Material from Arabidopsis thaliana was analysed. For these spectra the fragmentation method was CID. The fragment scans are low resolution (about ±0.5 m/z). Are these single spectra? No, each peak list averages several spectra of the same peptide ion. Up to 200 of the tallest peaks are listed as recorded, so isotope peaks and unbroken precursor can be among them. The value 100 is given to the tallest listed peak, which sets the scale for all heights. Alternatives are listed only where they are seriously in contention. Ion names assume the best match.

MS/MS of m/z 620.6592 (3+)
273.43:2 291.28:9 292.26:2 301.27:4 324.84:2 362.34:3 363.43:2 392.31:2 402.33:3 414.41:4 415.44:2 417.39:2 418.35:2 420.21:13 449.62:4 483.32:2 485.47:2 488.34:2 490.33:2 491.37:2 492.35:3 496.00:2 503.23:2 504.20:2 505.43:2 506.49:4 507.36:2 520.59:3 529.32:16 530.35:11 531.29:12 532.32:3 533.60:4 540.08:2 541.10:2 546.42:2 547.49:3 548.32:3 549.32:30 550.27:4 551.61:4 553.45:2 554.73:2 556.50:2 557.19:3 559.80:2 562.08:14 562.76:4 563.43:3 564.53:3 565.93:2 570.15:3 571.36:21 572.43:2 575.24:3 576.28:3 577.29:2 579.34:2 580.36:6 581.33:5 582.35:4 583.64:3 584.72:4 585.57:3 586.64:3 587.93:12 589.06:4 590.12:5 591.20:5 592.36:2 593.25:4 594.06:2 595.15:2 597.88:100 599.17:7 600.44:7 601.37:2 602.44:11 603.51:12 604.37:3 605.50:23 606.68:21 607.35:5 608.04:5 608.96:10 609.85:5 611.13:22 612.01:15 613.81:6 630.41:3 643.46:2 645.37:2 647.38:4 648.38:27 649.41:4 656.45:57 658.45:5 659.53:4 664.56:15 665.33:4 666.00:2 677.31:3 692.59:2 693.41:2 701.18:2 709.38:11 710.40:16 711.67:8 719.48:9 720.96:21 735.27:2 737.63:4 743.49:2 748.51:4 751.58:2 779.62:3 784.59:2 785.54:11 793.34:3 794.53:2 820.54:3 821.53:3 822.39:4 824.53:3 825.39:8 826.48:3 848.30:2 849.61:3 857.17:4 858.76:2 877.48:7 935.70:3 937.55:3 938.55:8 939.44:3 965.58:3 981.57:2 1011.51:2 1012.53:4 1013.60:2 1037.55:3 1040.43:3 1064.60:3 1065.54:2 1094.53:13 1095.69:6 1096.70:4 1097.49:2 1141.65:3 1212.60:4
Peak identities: 291.28 y1+, 549.32 y3+, 648.38 y4+, 719.48 y5+, 820.54 y6+, 677.31 b5+, 748.51 b6+, 877.48 b7+, 1040.43 b8+, 1141.65 b9+, 571.36 b9++, 1212.60 b10+, 656.45 b11++, 531.29 y3-H2O+, 630.41 y4-H2O+, 1094.53 y8-H2O+, 597.88 b10-H2O++, 420.21 b2+ or y2+, 720.96 y12++ or b12++, 785.54 b13++ or y13-H2O++, 550.27 y3+ iso1, 1095.69 y8-H2O+ iso1
Best candidate: (itraq4)-QFGSLAEYTAVEEK(itraq4)
Confidence in the match: 99%
Close rivals: n/a
Modified residues: an iTRAQ 4-plex tag on the N-terminus and an iTRAQ 4-plex tag on K14
Calculated monoisotopic mass: 1858.9556 Da
Intensity explained: 39%
Cleavages seen: 8 of 13
Source protein: NADPH-dependent alkenal/one oxidoreductase, chloroplastic (AOR, Q9ZUC1)
Residues: 178-191
Stretches of unproven order: Q1-L5